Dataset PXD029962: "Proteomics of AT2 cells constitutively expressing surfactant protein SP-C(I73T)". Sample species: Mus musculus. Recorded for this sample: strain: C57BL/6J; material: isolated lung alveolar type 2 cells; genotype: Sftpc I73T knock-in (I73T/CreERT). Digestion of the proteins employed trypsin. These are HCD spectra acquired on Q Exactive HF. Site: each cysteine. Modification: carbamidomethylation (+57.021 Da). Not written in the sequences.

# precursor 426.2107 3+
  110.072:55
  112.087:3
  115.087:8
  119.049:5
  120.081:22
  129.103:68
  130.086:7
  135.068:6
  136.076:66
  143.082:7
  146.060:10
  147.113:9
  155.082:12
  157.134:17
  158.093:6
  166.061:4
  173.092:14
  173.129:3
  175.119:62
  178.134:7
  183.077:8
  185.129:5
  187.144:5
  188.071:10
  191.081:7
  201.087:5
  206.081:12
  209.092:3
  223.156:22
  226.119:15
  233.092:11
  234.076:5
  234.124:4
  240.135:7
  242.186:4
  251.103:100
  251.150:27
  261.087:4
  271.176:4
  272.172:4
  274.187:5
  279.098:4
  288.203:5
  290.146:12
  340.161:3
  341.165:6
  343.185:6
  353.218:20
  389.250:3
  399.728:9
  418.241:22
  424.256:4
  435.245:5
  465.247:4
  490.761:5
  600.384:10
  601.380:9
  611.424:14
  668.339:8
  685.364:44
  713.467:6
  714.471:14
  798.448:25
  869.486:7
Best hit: DYEALN(-17.03)GLKDR (prob. 70%)
Observed mass: 1275.610 Da
Annotation: 112.087 -> imm(R-17) | 136.076 -> imm(Y) | 157.134 -> internal-AL-28 | 158.093 -> y1-17 | 173.092 -> internal-EA-28 | 175.119 -> y1 | 183.077 -> internal-EA-18 | 185.129 -> internal-AL | 201.087 -> internal-EA | 242.186 -> internal-LK | 251.103 -> a2 | 261.087 -> b2-18 | 279.098 -> b2 | 290.146 -> y2 | 343.185 -> y6^2+ | 399.728 -> y7^2+ | 418.241 -> y3 | 435.245 -> y8^2+ | 490.761 -> y9-18^2+ | 668.339 -> y6-17 | 685.364 -> y6 | 798.448 -> y7 | 869.486 -> y8